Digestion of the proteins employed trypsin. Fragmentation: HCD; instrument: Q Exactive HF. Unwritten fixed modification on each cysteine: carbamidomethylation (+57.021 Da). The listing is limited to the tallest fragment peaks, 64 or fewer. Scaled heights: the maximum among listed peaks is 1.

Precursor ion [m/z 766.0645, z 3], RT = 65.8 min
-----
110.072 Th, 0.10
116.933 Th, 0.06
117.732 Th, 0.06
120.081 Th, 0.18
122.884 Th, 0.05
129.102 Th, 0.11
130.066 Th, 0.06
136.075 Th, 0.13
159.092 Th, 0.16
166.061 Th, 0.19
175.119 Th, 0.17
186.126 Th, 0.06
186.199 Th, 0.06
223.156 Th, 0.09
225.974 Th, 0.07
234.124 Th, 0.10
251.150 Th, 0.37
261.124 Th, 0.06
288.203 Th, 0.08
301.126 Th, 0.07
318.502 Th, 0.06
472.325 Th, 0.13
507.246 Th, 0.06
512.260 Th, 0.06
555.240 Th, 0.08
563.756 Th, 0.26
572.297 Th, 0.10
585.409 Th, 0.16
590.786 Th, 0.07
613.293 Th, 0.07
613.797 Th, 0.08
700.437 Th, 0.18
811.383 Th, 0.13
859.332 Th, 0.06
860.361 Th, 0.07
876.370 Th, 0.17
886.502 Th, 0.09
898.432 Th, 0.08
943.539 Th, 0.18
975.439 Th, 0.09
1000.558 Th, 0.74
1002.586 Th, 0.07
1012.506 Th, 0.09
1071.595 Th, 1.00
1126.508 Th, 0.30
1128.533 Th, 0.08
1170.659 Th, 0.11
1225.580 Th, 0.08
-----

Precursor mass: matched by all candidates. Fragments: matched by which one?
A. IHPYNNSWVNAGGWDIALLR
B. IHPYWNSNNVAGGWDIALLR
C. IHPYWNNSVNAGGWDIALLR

B = IHPYWNSNNVAGGWDIALLR. A count of matched b and y ions gives 12 for A, 16 for B and 13 for C.

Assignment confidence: 0.90
Peak annotations:
imm H	110.072
imm Y	136.075
imm W	159.092
y1	175.119
a2	223.156
b2	251.150
internal PY	261.124
y2	288.203
y4	472.325
b9-NH3²⁺	555.240
b9²⁺	563.756
y5	585.409
b10²⁺	613.293
b10²⁺+i	613.797
y6	700.437
b6	811.383
b7	898.432
y8	943.539
y9	1000.558
y10	1071.595
b9	1126.508
y11	1170.659
b10	1225.580